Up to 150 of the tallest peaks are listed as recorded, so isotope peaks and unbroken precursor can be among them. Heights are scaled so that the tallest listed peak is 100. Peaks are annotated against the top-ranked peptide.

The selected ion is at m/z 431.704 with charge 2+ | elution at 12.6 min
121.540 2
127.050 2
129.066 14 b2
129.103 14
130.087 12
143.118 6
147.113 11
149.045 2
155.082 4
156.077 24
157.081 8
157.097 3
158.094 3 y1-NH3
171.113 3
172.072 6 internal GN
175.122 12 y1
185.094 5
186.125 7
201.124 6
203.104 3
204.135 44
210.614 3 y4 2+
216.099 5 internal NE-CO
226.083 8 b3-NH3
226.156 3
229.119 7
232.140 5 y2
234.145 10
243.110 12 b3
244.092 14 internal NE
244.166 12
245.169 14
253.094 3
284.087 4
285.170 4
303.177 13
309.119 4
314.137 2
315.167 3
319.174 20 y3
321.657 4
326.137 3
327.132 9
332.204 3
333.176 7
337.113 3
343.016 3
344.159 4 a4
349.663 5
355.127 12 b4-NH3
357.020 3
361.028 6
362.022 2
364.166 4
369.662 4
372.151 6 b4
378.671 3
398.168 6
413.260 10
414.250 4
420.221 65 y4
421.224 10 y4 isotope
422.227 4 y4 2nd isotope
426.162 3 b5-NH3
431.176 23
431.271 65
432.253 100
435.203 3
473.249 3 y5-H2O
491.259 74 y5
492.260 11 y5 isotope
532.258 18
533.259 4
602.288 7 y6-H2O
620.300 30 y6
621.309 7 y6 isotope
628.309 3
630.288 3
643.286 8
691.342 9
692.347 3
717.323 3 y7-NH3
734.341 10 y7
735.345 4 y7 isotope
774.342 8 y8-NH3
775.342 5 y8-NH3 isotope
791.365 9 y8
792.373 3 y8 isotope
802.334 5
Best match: AGNEATSGR (confident)
Theoretical neutral mass: 861.3941 Da | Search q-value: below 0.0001 | From protein: B30.2/SPRY domain-containing protein (si:ch211-14a17.10, A0A8P4GA14) | Location: 551-559 | Species: Dicentrarchus labrax | Residues the ladder does not order: none

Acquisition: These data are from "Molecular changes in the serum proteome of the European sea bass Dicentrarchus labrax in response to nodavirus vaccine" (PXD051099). The sample analysed here came from Dicentrarchus labrax. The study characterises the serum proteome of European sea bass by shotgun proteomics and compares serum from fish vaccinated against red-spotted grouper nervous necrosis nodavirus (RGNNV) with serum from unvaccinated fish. Sample conditions: material: blood serum. The protease here was trypsin. The experiment used Orbitrap Exploris 480 as its mass spectrometer.